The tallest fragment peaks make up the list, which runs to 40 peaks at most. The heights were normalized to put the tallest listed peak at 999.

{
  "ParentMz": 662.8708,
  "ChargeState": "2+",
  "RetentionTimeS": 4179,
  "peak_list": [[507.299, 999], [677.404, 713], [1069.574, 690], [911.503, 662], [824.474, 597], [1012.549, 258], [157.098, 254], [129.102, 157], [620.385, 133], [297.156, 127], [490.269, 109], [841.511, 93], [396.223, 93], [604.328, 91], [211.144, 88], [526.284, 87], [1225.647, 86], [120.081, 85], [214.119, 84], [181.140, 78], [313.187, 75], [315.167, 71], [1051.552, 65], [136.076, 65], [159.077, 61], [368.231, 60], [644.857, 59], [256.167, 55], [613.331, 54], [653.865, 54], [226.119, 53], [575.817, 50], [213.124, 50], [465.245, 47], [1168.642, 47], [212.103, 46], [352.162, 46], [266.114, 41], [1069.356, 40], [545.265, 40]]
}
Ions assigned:
m/z 181.14: y_1 +R(+6)
m/z 507.30: y_4 +PQT
m/z 620.39: y_5 +L
m/z 677.40: y_6 +G
m/z 824.47: y_7 +F
m/z 911.50: y_8 +S
m/z 1012.55: y_9 +T
m/z 1069.57: y_10 +G
m/z 1168.64: y_11 +V
m/z 1225.65: y_12 +G
m/z 613.33: y_12²⁺
m/z 157.10: b_2 +VG
m/z 256.17: b_3 +V
m/z 313.19: b_4 +G
m/z 490.27: y_4-NH3
m/z 1051.55: y_10-H2O
m/z 526.28: y_10-H2O²⁺
m/z 575.82: y_11-H2O²⁺
m/z 604.33: y_12-H2O²⁺
m/z 396.22: b_5-H2O
m/z 129.10: a_2
m/z 653.87: precursor-H2O²⁺
m/z 159.08: int(GT)
m/z 211.14: int(LP)
m/z 214.12: int(GVG)
m/z 226.12: int(PQ)
m/z 315.17: int(GVGT)
m/z 120.08: F immonium
Rank 1: VGVGTSFGLPQTR(+6) (firm)
Modified residues: a heavy SILAC label on R13
Chemical formula: C52[13C]6H95N17O18
Explained intensity: 89%
Cleavages seen: 10 of 12
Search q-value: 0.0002
Species: Homo sapiens
Order not shown by the fragments: P10-T12

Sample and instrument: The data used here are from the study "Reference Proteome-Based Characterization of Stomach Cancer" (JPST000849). Organism of origin: Homo sapiens. Cleaved with trypsin. The instrument in this experiment was Q Exactive; ions were fragmented by HCD.